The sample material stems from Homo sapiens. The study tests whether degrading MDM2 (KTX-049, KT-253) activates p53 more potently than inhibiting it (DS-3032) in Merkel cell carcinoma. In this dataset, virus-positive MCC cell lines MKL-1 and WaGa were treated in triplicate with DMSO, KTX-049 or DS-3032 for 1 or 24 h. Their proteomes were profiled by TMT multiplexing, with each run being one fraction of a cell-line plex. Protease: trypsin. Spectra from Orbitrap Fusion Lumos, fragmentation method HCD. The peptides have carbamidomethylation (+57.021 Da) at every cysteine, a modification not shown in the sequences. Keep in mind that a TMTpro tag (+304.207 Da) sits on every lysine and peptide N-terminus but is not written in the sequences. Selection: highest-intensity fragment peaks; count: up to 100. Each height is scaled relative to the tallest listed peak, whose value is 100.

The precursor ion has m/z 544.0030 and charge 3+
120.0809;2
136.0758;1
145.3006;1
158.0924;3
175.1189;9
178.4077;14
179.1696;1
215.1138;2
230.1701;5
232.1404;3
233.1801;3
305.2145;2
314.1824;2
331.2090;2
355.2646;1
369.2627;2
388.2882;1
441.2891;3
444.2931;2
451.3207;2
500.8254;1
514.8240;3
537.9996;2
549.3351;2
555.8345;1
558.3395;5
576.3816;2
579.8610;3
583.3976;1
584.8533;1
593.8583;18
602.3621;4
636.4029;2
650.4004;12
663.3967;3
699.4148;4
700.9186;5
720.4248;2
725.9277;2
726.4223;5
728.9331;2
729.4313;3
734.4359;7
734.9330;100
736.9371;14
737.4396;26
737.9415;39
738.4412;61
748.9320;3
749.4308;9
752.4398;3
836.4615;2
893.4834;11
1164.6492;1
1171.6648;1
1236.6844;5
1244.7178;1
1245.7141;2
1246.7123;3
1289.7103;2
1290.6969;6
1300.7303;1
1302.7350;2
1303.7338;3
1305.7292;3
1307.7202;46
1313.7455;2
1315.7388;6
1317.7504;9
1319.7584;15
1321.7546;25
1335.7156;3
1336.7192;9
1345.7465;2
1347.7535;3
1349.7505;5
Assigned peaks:
175.1189 → y(1) +R
232.1404 → y(2) +G
331.2090 → y(3) +V
444.2931 → y(4) +L
602.3621 → y(6) +SA
749.4308 → y(7) +F
836.4615 → y(8) +S
893.4834 → y(9) +G
369.2627 → b(1)^2+ +K
441.2891 → b(3)^2+ +GS
514.8240 → b(4)^2+ +F
558.3395 → b(5)^2+ +S
593.8583 → b(6)^2+ +A
650.4004 → b(7)^2+ +L
158.0924 → y(1)-NH3
215.1138 → y(2)-NH3
314.1824 → y(3)-NH3
549.3351 → b(5)-H2O^2+
584.8533 → b(6)-H2O^2+
537.9996 → p-H2O^3+
120.0809 → F immonium
305.2145 → intact tag
Suggested sequence: KGSFSALVGR (confidence 99%)
PTMs: only the fixed ones
Formula: C61[13C]14H126N16[15N]4O19
Calculated mass: 1628.9859 Da
Precursor mass error: +0.8 ppm
Explained intensity: 18%
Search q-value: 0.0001
From protein: Cullin-4A (CUL4A, Q13619)
Precursor neutral mass: 1628.987 Da
Residues the ladder does not order: none